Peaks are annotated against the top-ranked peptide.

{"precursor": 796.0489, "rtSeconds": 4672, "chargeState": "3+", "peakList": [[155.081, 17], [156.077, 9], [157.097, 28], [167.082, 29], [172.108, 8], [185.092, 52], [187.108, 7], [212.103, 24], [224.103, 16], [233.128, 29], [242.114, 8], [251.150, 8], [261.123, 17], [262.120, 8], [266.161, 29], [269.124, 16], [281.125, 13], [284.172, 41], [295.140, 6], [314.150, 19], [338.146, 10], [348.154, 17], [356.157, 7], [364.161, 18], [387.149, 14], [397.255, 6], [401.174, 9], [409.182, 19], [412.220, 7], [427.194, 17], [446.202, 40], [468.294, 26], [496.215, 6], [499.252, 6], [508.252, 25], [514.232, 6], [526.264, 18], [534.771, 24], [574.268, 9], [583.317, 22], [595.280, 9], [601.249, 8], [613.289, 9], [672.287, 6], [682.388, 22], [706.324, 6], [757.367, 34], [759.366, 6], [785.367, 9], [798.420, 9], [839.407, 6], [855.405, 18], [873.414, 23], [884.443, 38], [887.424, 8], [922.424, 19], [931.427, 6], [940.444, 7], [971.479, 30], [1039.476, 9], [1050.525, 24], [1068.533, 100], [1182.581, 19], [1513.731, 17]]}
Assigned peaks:
284.172,y(2)
397.255,y(3)
468.294,y(4)
583.317,y(5)
682.388,y(6)
884.443,y(8)
971.479,y(9)
1068.533,y(10)
534.771,y(10)++
1182.581,y(11)
1513.731,y(14)
757.367,y(14)++
887.424,y(16)++
212.103,b(3)
269.124,b(4)
356.157,b(5)
427.194,b(6)
526.264,b(7)
613.289,b(8)
873.414,b(10)
266.161,y(2)-H2O
1050.525,y(10)-H2O
922.424,y(17)-NH3++
338.146,b(5)-H2O
409.182,b(6)-H2O
508.252,b(7)-H2O
595.280,b(8)-H2O
855.405,b(10)-H2O
1039.476,b(12)-H2O
155.081,GP internal
157.097,SP-CO internal
167.082,SP-H2O internal
185.092,SP internal
187.108,VS internal
224.103,PGS-H2O internal
233.128,PY-CO internal
242.114,PGS internal
251.150,LH internal
261.123,PY internal
262.120,FN internal
348.154,SPY internal
387.149,PSSD internal
412.220,PGSAV internal
446.202,PSFN internal
499.252,PGSAVS internal
601.249,PSSDVD internal
706.324,PYPSFN internal
Peptide call: GGPGSAVSPYPSFNPSSDVDALHK, confident, 99%
Modified residues: none
Monoisotopic mass: 2385.1237 Da
Error: +0.5 ppm
Matched intensity: 87%
Cleavages seen: 16 of 23
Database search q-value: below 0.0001
Source protein: Annexin A1 (ANXA1, Q8HZM6)
Observed mass: 2385.125 Da
Order taken from the database: G1-P3, P9-Y10, P11-F13, S17-D18, H23-K24

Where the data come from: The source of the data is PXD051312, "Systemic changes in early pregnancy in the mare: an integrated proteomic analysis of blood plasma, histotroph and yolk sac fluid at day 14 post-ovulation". The sample comes from Equus caballus. The proteins had been digested by trypsin. Fragmentation was done with HCD.